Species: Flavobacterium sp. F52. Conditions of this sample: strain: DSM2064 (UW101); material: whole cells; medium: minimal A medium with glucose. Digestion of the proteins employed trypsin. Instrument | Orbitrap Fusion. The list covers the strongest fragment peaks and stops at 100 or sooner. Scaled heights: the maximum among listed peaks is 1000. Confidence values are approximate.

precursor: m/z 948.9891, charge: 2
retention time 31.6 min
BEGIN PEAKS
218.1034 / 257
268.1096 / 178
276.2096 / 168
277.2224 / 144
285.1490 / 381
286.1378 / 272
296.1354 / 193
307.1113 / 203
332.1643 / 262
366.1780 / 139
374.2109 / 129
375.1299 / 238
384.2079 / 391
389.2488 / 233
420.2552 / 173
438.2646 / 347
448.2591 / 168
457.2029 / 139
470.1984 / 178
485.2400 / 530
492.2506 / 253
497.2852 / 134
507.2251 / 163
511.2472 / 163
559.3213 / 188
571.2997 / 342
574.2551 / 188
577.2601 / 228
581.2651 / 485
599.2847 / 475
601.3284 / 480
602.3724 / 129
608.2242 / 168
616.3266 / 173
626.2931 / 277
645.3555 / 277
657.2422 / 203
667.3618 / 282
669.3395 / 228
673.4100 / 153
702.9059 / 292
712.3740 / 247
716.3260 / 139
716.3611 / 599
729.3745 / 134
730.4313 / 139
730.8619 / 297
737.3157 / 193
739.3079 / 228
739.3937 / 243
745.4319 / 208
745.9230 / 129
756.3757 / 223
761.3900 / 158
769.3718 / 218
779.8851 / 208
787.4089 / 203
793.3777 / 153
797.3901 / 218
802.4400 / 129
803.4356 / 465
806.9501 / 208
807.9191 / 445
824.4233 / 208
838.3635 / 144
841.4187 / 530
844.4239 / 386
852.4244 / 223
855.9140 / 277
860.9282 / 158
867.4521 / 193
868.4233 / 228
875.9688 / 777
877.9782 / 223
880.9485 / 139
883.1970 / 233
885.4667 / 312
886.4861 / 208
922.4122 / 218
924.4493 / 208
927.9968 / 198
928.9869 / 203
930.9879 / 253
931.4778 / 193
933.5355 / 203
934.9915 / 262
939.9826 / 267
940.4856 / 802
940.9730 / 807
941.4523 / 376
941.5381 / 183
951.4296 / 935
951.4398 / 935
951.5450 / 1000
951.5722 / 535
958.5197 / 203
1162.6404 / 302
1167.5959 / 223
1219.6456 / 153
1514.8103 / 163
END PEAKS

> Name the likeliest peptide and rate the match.
1. FHVTNIELVQDYYKK, very strong

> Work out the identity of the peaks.
438.2646 is y3+ | 601.3284 is y4+ | 716.3611 is y5+ | 844.4239 is y6+ | 384.2079 is b3+ | 599.2847 is b5+ | 712.3740 is b6+ | 841.4187 is b7+ | 1167.5959 is y9-H2O+ | 571.2997 is a5+ | 939.9826 is precursor-H2O++ | 940.4856 is precursor-NH3++

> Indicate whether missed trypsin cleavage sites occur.
The enzyme failed to cut after K14, giving a count of 1.

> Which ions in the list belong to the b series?
b3, b5, b6 and b7.